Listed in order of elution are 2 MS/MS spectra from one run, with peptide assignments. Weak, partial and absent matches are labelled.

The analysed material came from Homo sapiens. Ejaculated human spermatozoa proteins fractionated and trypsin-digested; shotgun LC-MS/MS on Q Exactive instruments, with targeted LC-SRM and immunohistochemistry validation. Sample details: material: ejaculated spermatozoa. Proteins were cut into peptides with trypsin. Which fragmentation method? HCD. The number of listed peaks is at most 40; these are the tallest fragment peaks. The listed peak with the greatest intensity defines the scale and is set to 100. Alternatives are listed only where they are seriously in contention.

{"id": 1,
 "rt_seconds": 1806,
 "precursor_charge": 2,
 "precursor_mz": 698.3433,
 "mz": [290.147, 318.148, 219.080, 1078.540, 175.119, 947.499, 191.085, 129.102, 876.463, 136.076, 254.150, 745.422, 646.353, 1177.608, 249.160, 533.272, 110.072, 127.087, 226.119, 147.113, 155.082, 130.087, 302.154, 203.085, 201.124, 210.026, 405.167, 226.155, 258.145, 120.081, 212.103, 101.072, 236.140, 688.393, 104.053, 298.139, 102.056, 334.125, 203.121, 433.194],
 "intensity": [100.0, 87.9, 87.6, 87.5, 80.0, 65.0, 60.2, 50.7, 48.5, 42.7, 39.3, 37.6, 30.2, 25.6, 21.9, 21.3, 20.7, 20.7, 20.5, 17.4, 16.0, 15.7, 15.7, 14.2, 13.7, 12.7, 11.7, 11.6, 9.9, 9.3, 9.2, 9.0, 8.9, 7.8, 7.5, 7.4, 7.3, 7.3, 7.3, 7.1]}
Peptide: M[+15.9949]AVMAMVIKDDR
ID confidence: 99%
Intensity explained: 71%
Fragment annotation:
* 104.053 = imm. M
* 155.082 = b2-CH4SO
* 175.119 = y1
* 191.085 = a2
* 203.085 = internal MA
* 219.080 = b2
* 254.150 = b3-CH4SO
* 290.147 = y2
* 302.154 = internal AVM
* 318.148 = b3
* 334.125 = internal MAM
* 433.194 = internal VMAM
* 533.272 = y4
* 646.353 = y5
* 745.422 = y6
* 876.463 = y7
* 947.499 = y8
* 1078.540 = y9
* 1177.608 = y10

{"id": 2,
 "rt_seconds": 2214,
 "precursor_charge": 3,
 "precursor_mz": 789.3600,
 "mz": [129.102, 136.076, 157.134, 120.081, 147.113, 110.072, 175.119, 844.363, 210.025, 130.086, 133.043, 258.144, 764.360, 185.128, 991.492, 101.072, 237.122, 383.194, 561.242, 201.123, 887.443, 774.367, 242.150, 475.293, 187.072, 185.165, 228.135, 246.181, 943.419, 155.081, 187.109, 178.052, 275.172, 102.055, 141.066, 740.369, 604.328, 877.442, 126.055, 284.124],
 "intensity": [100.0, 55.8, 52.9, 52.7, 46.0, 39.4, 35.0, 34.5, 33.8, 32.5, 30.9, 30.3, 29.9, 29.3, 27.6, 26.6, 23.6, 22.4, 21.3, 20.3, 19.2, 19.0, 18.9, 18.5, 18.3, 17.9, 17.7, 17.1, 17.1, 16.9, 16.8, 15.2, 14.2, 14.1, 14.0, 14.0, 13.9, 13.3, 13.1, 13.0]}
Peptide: GEMSRPGEVC[+57.0215]SALNLC[+57.0215]ESLQK via the M+1 peak
ID confidence: 55%
Other contenders: GEMSRPGEVC[+57.0215]SALN[+0.9840]LC[+57.0215]ESLQK, probability 35%
Fragment annotation (first sequence):
* 101.072 = imm. Q
* 102.055 = imm. E
* 129.102 = y1-H2O
* 130.086 = y1-NH3
* 133.043 = imm. C(cam)
* 147.113 = y1
* 187.072 = b2
* 258.144 = y2-NH3
* 275.172 = y2
* 284.124 = internal PGE
* 383.194 = internal PGEV
* 475.293 = y4
* 561.242 = b5
* 604.328 = y5
* 764.360 = y6
* 844.363 = b8
* 877.442 = y7
* 943.419 = b9
* 991.492 = y8